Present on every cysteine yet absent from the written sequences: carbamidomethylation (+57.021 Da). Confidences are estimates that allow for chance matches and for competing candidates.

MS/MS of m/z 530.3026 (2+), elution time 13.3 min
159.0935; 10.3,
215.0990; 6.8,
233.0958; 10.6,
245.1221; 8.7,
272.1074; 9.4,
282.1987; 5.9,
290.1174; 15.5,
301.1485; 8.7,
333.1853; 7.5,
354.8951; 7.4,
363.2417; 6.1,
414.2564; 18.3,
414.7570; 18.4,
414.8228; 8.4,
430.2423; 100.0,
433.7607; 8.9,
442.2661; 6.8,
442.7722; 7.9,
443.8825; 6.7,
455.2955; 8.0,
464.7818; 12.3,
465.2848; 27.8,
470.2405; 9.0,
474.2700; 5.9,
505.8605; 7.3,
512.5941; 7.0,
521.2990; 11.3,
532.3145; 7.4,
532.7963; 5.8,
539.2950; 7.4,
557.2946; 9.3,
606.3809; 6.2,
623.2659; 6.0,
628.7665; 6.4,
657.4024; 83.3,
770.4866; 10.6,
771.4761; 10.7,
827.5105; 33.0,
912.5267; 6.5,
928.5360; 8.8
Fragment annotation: 333.19: y3 +ASR, 430.24: y4 +P, 657.40: y6 +KV, 770.49: y7 +L, 827.51: y8 +G, 414.26: y8++, 464.78: y9++ +T, 233.10: b2 +MT, 290.12: b3 +G, 245.12: y2-NH3, 272.11: b3-H2O, 521.30: p-H2O++, 414.76: y8++ 13C
Interpretation: MTGLKVPASR, high
Chemical formula: C45H82N14O13S
Error: -0.0 ppm
Explained intensity: 60%
Cleavages seen: 6 of 9
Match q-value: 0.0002
Precursor neutral mass: 1058.591 Da
Order taken from the database: K5-V6, A8-R10

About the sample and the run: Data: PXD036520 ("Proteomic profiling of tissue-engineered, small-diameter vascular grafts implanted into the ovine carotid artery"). Organism(s): Ovis aries. Proteins were digested with trypsin. The instrument was timsTOF Pro.